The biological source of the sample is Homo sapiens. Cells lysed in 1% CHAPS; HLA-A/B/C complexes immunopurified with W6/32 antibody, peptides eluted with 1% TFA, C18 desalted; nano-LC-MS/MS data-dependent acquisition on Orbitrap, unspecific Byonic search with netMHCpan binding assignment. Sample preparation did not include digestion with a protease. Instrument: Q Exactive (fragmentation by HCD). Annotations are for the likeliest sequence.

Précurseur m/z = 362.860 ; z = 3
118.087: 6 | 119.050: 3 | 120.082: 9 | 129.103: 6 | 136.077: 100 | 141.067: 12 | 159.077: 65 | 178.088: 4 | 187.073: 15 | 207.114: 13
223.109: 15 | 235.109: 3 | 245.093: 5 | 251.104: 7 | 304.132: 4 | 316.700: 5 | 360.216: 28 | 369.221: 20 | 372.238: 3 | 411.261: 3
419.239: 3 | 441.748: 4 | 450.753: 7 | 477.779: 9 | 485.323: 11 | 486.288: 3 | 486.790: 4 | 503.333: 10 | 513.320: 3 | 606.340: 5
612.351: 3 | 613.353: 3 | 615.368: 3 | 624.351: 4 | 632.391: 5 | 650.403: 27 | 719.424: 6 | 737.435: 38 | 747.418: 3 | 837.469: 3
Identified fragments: 136.077: Imm-Y | 159.077: a2 | 737.435: y6 | 360.216: y6-H2O^2 | 650.403: y5 | 369.221: y6^2 | 187.073: b2 | 223.109: int YS-CO | 207.114: int AY-CO | 485.323: y4-H2O | 503.333: y4 | 120.082: Imm-F | 450.753: y7^2 | 251.104: int YS | 719.424: y6-H2O | 316.700: y5-H2O^2 | 632.391: y5-H2O | 441.748: y7-H2O^2 | 372.238: int SRK | 235.109: int AY
Likeliest peptide: DAYSFSRKI [99%]
Modifications: none
Backbone bonds with an ion: 4 of 8
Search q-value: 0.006
Protein's organism: Homo sapiens